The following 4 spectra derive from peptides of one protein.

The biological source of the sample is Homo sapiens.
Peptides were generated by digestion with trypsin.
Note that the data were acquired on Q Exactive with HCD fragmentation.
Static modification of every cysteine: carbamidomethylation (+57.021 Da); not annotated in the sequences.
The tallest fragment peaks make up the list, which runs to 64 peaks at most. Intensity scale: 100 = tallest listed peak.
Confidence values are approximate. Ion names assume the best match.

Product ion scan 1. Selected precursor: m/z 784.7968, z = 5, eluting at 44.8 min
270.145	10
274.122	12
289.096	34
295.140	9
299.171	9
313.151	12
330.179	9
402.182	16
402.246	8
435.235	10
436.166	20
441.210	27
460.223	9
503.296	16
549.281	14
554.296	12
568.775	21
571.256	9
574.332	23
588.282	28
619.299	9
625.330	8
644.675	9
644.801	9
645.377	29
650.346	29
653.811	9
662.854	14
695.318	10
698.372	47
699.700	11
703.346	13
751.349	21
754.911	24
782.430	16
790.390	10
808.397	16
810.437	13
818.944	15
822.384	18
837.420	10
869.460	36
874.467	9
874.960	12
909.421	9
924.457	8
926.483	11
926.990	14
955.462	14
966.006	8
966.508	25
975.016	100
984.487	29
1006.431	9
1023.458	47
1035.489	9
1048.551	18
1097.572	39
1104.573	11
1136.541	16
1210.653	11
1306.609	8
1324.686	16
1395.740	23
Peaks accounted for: {"402.246": "y3 +LNR", "503.296": "y4 +T", "574.332": "y5 +A", "782.430": "y7 +HA", "869.460": "y8 +S", "435.235": "y8²⁺", "984.487": "y9 +D", "1097.572": "y10 +L", "1210.653": "y11 +I", "662.854": "y12²⁺ +N", "1395.740": "y13 +A", "698.372": "y13²⁺", "754.911": "y14²⁺ +I", "818.944": "y15²⁺ +Q", "926.483": "y17²⁺ +SQ", "975.016": "y18²⁺ +P", "650.346": "y18³⁺", "1048.551": "y19²⁺ +F", "966.508": "y26³⁺", "460.223": "b4", "588.282": "b5 +Q", "751.349": "b6 +Y", "822.384": "b7 +A", "909.421": "b8 +S", "1023.458": "b9 +N", "1136.541": "b10 +I", "568.775": "b10²⁺", "619.299": "b11²⁺ +T", "810.437": "y15-NH3²⁺", "874.467": "y16-NH3²⁺", "966.006": "y18-H2O²⁺", "571.256": "b5-NH3", "1006.431": "b9-NH3", "1306.609": "b12-H2O", "653.811": "b12-H2O²⁺", "703.346": "b13-H2O²⁺", "274.122": "internal LC", "289.096": "internal CQ", "295.140": "internal PSQ-H2O", "299.171": "internal IAN", "313.151": "internal PSQ", "402.182": "internal LCQ", "436.166": "internal CQF", "441.210": "internal PSQQ", "554.296": "internal PSQQI", "625.330": "internal PSQQIA", "926.990": "y17²⁺ 13C"}
Rank 1: KEMAQYASNITSVLCQFPSQQIANILDSHAATLNR, probability 99%

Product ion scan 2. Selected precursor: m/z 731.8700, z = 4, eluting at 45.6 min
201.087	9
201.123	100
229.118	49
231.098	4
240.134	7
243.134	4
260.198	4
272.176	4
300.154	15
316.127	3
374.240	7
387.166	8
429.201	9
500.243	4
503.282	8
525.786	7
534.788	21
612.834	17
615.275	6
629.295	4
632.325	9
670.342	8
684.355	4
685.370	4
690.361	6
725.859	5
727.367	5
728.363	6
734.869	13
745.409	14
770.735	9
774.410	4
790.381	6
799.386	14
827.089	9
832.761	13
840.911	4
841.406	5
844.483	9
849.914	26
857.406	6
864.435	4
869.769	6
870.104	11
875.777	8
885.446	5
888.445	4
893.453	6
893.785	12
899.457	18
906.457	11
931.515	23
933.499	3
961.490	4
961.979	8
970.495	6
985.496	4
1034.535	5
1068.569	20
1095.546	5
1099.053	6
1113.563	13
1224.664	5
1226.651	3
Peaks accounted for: {"260.198": "y2 +IK", "374.240": "y3 +N", "503.282": "y4 +E", "632.325": "y5 +E", "745.409": "y6 +I", "844.483": "y7 +V", "931.515": "y8 +S", "1068.569": "y9 +H", "534.788": "y9²⁺", "1224.664": "y11 +GV", "612.834": "y11²⁺", "670.342": "y12²⁺ +D", "734.869": "y13²⁺ +E", "799.386": "y14²⁺ +E", "849.914": "y15²⁺ +T", "906.457": "y16²⁺ +L", "970.495": "y17²⁺ +Q", "1034.535": "y18²⁺ +K", "1099.053": "y19²⁺ +E", "770.735": "y20³⁺ +L", "832.761": "y21³⁺ +W", "875.777": "y22³⁺ +E", "899.457": "y23³⁺ +A", "229.118": "b2 +DL", "300.154": "b3 +A", "429.201": "b4 +E", "615.275": "b5 +W", "728.363": "b6 +L", "857.406": "b7 +E", "985.496": "b8 +K", "1113.563": "b9 +Q", "1226.651": "b10 +L", "727.367": "b19³⁺", "525.786": "y9-H2O²⁺", "725.859": "y13-H2O²⁺", "790.381": "y14-H2O²⁺", "840.911": "y15-H2O²⁺", "841.406": "y15-NH3²⁺", "961.490": "y17-H2O²⁺", "961.979": "y17-NH3²⁺", "1095.546": "b9-H2O", "201.123": "a2", "201.087": "internal AE", "231.098": "internal TE", "243.134": "internal LE", "316.127": "internal EW", "387.166": "internal AEW"}
Rank 1: DLAEWLEKQLTEEDGVHSVIEENIK, probability 99%

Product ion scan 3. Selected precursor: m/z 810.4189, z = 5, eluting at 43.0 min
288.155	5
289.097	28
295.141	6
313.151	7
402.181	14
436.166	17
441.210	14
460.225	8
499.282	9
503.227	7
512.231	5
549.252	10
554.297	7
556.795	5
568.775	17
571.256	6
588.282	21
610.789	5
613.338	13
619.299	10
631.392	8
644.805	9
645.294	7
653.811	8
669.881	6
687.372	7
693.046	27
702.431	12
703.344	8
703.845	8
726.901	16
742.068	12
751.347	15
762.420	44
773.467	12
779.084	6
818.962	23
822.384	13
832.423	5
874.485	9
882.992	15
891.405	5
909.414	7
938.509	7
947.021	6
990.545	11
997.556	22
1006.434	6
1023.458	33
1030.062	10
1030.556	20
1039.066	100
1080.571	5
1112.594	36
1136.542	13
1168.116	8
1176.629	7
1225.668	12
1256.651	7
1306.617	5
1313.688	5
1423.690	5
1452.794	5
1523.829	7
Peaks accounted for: {"631.392": "y5", "702.431": "y6 +A", "773.467": "y7 +A", "997.556": "y9 +SH", "499.282": "y9²⁺", "1112.594": "y10 +D", "556.795": "y10²⁺", "1225.668": "y11 +L", "613.338": "y11²⁺", "669.881": "y12²⁺ +I", "1452.794": "y13 +N", "726.901": "y13²⁺", "1523.829": "y14 +A", "762.420": "y14²⁺", "818.962": "y15²⁺ +I", "882.992": "y16²⁺ +Q", "947.021": "y17²⁺ +Q", "990.545": "y18²⁺ +S", "1039.066": "y19²⁺ +P", "693.046": "y19³⁺", "742.068": "y20³⁺ +F", "1176.629": "y21²⁺ +Q", "1256.651": "y22²⁺ +C", "460.225": "b4", "588.282": "b5 +Q", "751.347": "b6 +Y", "822.384": "b7 +A", "909.414": "b8 +S", "1023.458": "b9 +N", "512.231": "b9²⁺", "1136.542": "b10 +I", "568.775": "b10²⁺", "619.299": "b11²⁺ +T", "1423.690": "b13 +SV", "874.485": "y16-NH3²⁺", "938.509": "y17-NH3²⁺", "1030.062": "y19-H2O²⁺", "1030.556": "y19-NH3²⁺", "1168.116": "y21-NH3²⁺", "571.256": "b5-NH3", "891.405": "b8-H2O", "1006.434": "b9-NH3", "503.227": "b9-H2O²⁺", "610.789": "b11-NH3²⁺", "1306.617": "b12-H2O", "653.811": "b12-H2O²⁺", "703.344": "b13-H2O²⁺", "288.155": "internal TSV", "289.097": "internal CQ", "295.141": "internal PSQ-H2O", "313.151": "internal PSQ", "402.181": "internal LCQ", "436.166": "internal CQF", "441.210": "internal PSQQ", "549.252": "internal LCQF", "554.297": "internal PSQQI", "703.845": "b13-H2O²⁺ 13C"}
Rank 1: KEMAQYASNITSVLCQFPSQQIANILDSHAATLNRK, probability 99%

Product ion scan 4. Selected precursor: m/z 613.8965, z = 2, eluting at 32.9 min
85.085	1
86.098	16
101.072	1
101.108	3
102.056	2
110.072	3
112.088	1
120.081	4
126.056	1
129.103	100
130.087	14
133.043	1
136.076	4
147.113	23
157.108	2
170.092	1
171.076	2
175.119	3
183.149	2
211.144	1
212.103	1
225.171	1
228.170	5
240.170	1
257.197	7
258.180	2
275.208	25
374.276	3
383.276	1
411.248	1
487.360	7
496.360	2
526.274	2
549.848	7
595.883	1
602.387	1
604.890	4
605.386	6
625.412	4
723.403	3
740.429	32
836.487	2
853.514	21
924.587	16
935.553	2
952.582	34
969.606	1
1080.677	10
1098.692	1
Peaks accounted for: {"147.113": "y1 +K", "275.208": "y2 +K", "374.276": "y3 +V", "487.360": "y4 +L", "602.387": "y5 +D", "383.276": "b3 +RLL", "496.360": "b4 +L", "740.429": "b6 +ED", "853.514": "b7 +L", "952.582": "b8 +V", "1080.677": "b9 +K", "129.103": "y1-H2O", "130.087": "y1-NH3", "257.197": "y2-H2O", "258.180": "y2-NH3", "723.403": "b6-NH3", "836.487": "b7-NH3", "935.553": "b8-NH3", "924.587": "a8", "604.890": "parent-H2O²⁺", "605.386": "parent-NH3²⁺", "228.170": "internal VK", "86.098": "immonium L/I", "101.108": "immonium K", "102.056": "immonium E", "112.088": "immonium R-NH3"}
Rank 1: RLLLEDLVKK, probability 99%

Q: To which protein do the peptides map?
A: Acetyl-CoA carboxylase 1 (ACACA, Q13085).